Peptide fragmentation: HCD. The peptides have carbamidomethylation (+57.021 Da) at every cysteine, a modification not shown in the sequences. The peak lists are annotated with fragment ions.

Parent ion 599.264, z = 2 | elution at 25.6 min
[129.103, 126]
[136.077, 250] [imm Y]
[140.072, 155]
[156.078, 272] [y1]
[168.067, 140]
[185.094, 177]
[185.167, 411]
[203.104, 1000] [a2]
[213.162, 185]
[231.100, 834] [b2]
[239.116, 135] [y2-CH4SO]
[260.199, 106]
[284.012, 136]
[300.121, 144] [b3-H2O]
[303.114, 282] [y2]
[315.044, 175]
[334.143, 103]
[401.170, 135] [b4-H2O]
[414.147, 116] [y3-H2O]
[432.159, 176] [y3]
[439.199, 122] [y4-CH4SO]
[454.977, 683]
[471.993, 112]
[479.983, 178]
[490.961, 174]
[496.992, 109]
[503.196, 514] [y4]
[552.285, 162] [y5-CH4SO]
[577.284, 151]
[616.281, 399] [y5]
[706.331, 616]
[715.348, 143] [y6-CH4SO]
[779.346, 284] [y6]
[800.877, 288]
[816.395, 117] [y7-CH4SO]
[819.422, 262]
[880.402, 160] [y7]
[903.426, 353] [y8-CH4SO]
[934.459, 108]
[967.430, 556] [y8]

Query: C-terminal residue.
H (histidine).

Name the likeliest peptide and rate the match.
TESTYLAEM[Oxidation]H (99%)

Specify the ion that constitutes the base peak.
m/z 203.104 is labelled a2, which refers to the first 2 residues (TE), charge 1+, minus CO.